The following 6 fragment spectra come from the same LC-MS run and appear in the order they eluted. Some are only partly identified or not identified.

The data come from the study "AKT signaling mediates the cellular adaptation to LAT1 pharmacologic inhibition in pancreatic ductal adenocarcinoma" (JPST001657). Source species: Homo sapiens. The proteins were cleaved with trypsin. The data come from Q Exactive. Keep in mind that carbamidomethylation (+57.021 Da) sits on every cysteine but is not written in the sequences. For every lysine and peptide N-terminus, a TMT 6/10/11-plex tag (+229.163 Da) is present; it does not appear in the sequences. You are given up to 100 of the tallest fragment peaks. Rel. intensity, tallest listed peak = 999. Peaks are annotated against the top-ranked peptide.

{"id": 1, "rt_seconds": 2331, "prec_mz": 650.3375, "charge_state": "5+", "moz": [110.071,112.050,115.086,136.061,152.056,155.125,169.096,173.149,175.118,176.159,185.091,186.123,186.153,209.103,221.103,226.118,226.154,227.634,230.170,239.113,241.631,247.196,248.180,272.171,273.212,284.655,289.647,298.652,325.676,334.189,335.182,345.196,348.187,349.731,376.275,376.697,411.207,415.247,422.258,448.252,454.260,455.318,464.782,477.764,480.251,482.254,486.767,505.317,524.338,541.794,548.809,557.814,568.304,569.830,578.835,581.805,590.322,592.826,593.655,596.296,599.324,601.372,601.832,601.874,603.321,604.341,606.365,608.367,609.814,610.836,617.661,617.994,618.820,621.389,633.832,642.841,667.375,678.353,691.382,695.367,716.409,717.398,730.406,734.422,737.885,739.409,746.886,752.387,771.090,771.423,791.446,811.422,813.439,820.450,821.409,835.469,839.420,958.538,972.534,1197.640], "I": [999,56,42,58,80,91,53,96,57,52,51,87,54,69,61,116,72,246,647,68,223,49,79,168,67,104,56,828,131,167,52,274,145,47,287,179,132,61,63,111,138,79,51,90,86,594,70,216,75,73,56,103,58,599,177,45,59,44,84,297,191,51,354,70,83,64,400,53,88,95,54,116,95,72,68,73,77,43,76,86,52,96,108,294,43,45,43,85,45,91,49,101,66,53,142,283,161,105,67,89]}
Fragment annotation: 376.275 is y1 | 505.317 is y2 | 606.365 is y3 | 734.422 is y4 | 835.469 is y5 | 972.534 is y6 | 486.767 is y6 2+ | 1197.640 is y8 | 599.324 is y8 2+ | 642.841 is y9 2+ | 678.353 is y10 2+ | 746.886 is y11 2+ | 345.196 is b1 | 482.254 is b2 | 241.631 is b2 2+ | 596.296 is b3 | 298.652 is b3 2+ | 695.367 is b4 | 348.187 is b4 2+ | 752.387 is b5 | 376.697 is b5 2+ | 716.409 is y4-H2O | 717.398 is y4-NH3 | 477.764 is y6-H2O 2+ | 541.794 is y7-H2O 2+ | 590.322 is y8-H2O 2+ | 633.832 is y9-H2O 2+ | 737.885 is y11-H2O 2+ | 289.647 is b3-H2O 2+ | 821.409 is b6-H3PO4 | 411.207 is b6-H3PO4 2+ | 730.406 is b10-H3PO4 2+ | 454.260 is a2 | 568.304 is a3 | 667.375 is a4 | 185.091 is internal-SP | 209.103 is internal-HA | 221.103 is internal-TH-H2O | 226.118 is internal-PQ | 239.113 is internal-TH | 455.318 is internal-PK | 110.071 is H immonium | 230.170 is intact tag
Proposed sequence: DHNVGS[+79.9663]PPKSPTHASPQHTQTEK
Posterior probability: 45%
Competing matches: DHNVGSPPKS[+79.9663]PTHASPQHTQTEK (30%); DHNVGSPPKSPTHAS[+79.9663]PQHTQTEK (15%); DHNVGSPPKSPT[+79.9663]HASPQHTQTEK (10%)
Positional isomers that this scan does not fully resolve.
Source protein: Bridge-like lipid transfer protein family member 3B (BLTP3B, A0JNW5)

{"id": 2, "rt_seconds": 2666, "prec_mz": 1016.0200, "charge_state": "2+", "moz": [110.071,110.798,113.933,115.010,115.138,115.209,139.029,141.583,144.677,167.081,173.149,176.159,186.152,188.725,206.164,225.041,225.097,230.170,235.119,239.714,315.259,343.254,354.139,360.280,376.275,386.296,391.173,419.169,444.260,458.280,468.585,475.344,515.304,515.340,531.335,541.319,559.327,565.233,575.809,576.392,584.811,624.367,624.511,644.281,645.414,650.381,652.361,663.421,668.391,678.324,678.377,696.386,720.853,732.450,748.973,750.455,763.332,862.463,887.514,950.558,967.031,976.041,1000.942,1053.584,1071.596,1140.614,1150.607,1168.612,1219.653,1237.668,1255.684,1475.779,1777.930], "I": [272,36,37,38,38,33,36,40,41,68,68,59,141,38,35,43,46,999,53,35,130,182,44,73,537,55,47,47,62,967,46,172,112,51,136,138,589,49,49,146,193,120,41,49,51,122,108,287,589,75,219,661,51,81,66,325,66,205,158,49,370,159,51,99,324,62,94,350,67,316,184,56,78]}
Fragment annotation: 376.275 is y1 | 475.344 is y2 | 576.392 is y3 | 663.421 is y4 | 750.455 is y5 | 887.514 is y6 | 1071.596 is y8 | 343.254 is b1 | 458.280 is b2 | 559.327 is b3 | 696.386 is b4 | 645.414 is y4-H2O | 732.450 is y5-H2O | 1053.584 is y8-H2O | 1140.614 is y9-H3PO4 | 1237.668 is y10-H3PO4 | 1475.779 is y12-H3PO4 | 541.319 is b3-H2O | 678.377 is b4-H2O | 862.463 is b6-H3PO4 | 315.259 is a1 | 531.335 is a3 | 668.391 is a4 | 967.031 is prec-H3PO4 2+ | 225.097 is internal-SH | 235.119 is internal-HP | 354.139 is internal-DTH | 110.071 is H immonium | 230.170 is intact tag
Proposed sequence: IDTHPS[+79.9663]PSHSSTVK
Posterior probability: 99%
PTMs: phosphorylation on S6
Error: +0.7 ppm
Source protein: THO complex subunit 2 (THOC2, Q8NI27)

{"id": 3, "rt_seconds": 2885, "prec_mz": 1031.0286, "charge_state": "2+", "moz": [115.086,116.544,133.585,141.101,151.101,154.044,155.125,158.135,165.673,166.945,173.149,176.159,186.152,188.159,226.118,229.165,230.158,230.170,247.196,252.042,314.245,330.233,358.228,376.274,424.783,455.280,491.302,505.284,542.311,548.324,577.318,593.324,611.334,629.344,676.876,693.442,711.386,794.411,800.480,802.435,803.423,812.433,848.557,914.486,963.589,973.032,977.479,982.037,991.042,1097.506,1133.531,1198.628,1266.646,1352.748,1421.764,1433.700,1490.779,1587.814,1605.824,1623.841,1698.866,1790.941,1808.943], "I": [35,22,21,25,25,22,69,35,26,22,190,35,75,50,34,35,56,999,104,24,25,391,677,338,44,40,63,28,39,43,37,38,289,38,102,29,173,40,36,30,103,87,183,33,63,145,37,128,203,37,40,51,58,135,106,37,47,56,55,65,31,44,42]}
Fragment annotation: 376.274 is y1 | 491.302 is y2 | 848.557 is y3 | 963.589 is y4 | 1352.748 is y7 | 676.876 is y7 2+ | 358.228 is b1 | 455.280 is b2 | 542.311 is b3 | 1421.764 is y8-H3PO4 | 711.386 is y8-H3PO4 2+ | 803.423 is y10-H3PO4 2+ | 611.334 is b4-H3PO4 | 1587.814 is b10-H3PO4 | 794.411 is b10-H3PO4 2+ | 330.233 is a1 | 982.037 is prec-H3PO4 2+ | 977.479 is internal-PYEDKD | 230.170 is intact tag
Proposed sequence: QPSS[+79.9663]PYEDKDK
Posterior probability: 99%
PTMs: phosphorylation on S4
Error: -0.5 ppm
Source protein: Serine/arginine repetitive matrix protein 2 (SRRM2, Q9UQ35)

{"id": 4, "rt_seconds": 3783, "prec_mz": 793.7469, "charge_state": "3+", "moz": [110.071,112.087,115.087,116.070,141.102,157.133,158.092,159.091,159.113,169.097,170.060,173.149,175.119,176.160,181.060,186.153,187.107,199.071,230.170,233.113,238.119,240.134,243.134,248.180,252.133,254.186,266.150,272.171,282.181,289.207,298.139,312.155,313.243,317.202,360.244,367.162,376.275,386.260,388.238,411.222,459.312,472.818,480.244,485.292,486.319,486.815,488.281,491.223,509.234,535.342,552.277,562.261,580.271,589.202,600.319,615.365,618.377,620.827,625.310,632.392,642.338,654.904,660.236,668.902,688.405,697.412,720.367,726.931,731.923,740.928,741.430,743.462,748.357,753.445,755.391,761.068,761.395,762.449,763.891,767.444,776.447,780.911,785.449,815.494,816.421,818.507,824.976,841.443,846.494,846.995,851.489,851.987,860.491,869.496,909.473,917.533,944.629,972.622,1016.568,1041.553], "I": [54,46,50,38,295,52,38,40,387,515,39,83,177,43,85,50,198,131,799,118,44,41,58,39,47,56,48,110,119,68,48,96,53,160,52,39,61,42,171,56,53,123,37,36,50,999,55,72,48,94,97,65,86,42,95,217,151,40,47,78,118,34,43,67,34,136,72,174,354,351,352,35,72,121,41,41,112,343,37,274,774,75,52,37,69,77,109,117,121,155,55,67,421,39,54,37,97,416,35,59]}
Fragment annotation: 233.113 is y2 | 317.202 is b1 | 388.238 is b2 | 615.365 is b4 | 972.622 is b5 | 486.815 is b5 2+ | 535.342 is b6 2+ | 909.473 is b14 2+ | 618.377 is b8-H3PO4 2+ | 668.902 is b9-H3PO4 2+ | 697.412 is b10-H3PO4 2+ | 740.928 is b11-H3PO4 2+ | 780.911 is b11-H2O 2+ | 776.447 is b12-H3PO4 2+ | 824.976 is b13-H3PO4 2+ | 860.491 is b14-H3PO4 2+ | 289.207 is a1 | 360.244 is a2 | 459.312 is a3 | 944.629 is a5 | 240.134 is internal-APA | 282.181 is internal-PAI | 411.222 is internal-PAIE | 230.170 is intact tag | 741.430 is b11-H3PO4 2+ 13C
Proposed sequence: SAVQKPPS[+79.9663]TGSAPAIESVD
Posterior probability: 95%
PTMs: phosphorylation on S8
Error: +2.2 ppm
Source protein: Gamma-taxilin (TXLNG, Q9NUQ3)

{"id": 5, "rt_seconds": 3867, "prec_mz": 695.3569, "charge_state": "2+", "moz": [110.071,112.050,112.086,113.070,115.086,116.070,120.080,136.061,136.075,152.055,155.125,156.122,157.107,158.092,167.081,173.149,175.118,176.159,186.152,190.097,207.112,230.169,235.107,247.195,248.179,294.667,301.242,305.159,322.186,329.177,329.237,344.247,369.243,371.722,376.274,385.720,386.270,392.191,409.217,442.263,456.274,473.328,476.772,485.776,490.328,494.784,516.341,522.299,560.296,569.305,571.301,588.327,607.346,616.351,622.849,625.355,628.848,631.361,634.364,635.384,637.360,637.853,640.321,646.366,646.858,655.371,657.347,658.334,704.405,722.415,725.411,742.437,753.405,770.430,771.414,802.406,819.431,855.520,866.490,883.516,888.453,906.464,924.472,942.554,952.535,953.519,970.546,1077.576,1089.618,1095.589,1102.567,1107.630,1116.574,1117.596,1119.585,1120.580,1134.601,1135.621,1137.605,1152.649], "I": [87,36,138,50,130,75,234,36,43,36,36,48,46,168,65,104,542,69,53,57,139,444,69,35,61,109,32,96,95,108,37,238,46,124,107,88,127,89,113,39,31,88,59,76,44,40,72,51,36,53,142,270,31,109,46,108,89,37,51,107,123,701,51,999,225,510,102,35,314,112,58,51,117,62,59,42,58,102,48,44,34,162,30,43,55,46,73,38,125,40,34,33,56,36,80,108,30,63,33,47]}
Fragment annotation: 175.118 is y1 | 322.186 is y2 | 409.217 is y3 | 522.299 is y4 | 635.384 is y5 | 386.270 is b1 | 588.327 is b3 | 157.107 is y1-H2O | 158.092 is y1-NH3 | 305.159 is y2-NH3 | 392.191 is y3-NH3 | 704.405 is y6-H3PO4 | 819.431 is y7-H3PO4 | 906.464 is y8-H3PO4 | 456.274 is b2-NH3 | 571.301 is b3-NH3 | 657.347 is b4-H3PO4 | 329.177 is b4-H3PO4 2+ | 770.430 is b5-H3PO4 | 385.720 is b5-H3PO4 2+ | 883.516 is b6-H3PO4 | 442.263 is b6-H3PO4 2+ | 970.546 is b7-H3PO4 | 485.776 is b7-H3PO4 2+ | 646.366 is prec-H3PO4 2+ | 112.086 is R-NH3 immonium | 120.080 is F immonium | 230.169 is intact tag
Proposed sequence: RSDS[+79.9663]LLSFR
Posterior probability: 99%
PTMs: phosphorylation on S4
Error: -1.7 ppm
Source protein: Cdc42 effector protein 1 (CDC42EP1, Q00587)

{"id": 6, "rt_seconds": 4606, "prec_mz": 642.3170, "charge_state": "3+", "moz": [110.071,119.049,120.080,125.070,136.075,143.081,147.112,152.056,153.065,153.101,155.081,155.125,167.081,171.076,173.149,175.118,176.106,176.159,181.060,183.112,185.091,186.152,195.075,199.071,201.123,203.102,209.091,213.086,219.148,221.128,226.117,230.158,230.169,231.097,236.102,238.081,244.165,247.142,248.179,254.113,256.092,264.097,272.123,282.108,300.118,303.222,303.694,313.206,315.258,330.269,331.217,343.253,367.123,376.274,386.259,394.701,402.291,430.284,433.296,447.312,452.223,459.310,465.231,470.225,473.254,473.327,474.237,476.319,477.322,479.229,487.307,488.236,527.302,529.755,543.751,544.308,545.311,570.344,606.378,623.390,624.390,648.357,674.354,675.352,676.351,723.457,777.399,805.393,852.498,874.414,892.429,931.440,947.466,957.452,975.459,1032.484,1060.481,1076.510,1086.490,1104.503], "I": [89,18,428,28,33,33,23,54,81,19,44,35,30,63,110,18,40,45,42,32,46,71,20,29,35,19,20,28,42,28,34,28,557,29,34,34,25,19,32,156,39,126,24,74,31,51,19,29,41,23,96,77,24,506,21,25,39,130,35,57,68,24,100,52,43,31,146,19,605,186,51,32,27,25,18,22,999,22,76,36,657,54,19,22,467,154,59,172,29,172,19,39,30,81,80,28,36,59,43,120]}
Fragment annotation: 376.274 is y1 | 477.322 is y2 | 624.390 is y3 | 723.457 is y4 | 852.498 is y5 | 331.217 is b1 | 430.284 is b2 | 545.311 is b3 | 676.351 is b4 | 805.393 is b5 | 892.429 is b6 | 459.310 is y2-H2O | 230.158 is y2-H2O 2+ | 606.378 is y3-H2O | 303.694 is y3-H2O 2+ | 527.302 is b3-H2O | 874.414 is b6-H2O | 975.459 is b7-H3PO4 | 1104.503 is b8-H3PO4 | 303.222 is a1 | 402.291 is a2 | 648.357 is a4 | 777.399 is a5 | 219.148 is internal-VF-CO | 247.142 is internal-VF | 120.080 is F immonium | 230.169 is intact tag
Proposed sequence: TVDMEST[+79.9663]EVFTK
Posterior probability: 55%
Competing matches: TVDMES[+79.9663]TEVFTK (45%)
Positional isomers that this scan does not fully resolve.
Source protein: Alpha-S2-casein (CSN1S2, P02663)